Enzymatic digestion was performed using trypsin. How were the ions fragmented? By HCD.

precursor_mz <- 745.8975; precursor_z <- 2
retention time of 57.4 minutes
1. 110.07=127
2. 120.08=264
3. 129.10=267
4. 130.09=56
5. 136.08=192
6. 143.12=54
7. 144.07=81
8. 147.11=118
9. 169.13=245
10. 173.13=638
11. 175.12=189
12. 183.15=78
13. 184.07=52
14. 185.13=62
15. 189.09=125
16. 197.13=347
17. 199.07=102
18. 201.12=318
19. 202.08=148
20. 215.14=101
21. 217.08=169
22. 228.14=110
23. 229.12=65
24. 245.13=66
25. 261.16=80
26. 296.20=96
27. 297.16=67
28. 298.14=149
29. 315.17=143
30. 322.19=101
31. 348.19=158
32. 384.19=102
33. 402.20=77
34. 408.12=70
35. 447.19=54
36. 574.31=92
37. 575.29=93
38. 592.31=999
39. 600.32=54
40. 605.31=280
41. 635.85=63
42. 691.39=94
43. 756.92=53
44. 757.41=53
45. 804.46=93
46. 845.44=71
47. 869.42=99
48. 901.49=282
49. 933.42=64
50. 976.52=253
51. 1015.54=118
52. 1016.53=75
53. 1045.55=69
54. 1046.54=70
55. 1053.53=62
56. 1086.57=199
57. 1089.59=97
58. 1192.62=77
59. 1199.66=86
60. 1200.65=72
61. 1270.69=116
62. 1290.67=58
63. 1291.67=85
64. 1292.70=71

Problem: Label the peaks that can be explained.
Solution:
| m/z | ion |
|---|---|
| 147.11 | y1 |
| 261.16 | y2 |
| 348.19 | y3 |
| 592.31 | y5 |
| 691.39 | y6 |
| 804.46 | y7 |
| 976.52 | y9 |
| 1089.59 | y10 |
| 1290.67 | y12 |
| 201.12 | b2 |
| 315.17 | b3 |
| 402.20 | b4 |
| 129.10 | y1-H2O |
| 130.09 | y1-NH3 |
| 574.31 | y5-H2O |
| 575.29 | y5-NH3 |
| 901.49 | y8-H2O |
| 297.16 | b3-H2O |
| 298.14 | b3-NH3 |
| 384.19 | b4-H2O |
| 173.13 | a2 |
| 169.13 | int(VP-CO) |
| 184.07 | int(NS-H2O) |
| 197.13 | int(VP) |
| 202.08 | int(NS) |
| 229.12 | int(DL) |
| 245.13 | int(PF) |
| 120.08 | immonium F |
| 1291.67 | y12 isotope |

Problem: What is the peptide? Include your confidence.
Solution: TVNSLGDLVPFSNK
Est. probability: 99%

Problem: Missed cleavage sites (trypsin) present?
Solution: Missed sites: 0.

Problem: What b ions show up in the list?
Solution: b2, b3 and b4.

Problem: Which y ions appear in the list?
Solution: y1, y2, y3, y5, y6, y7, y9, y10 and y12.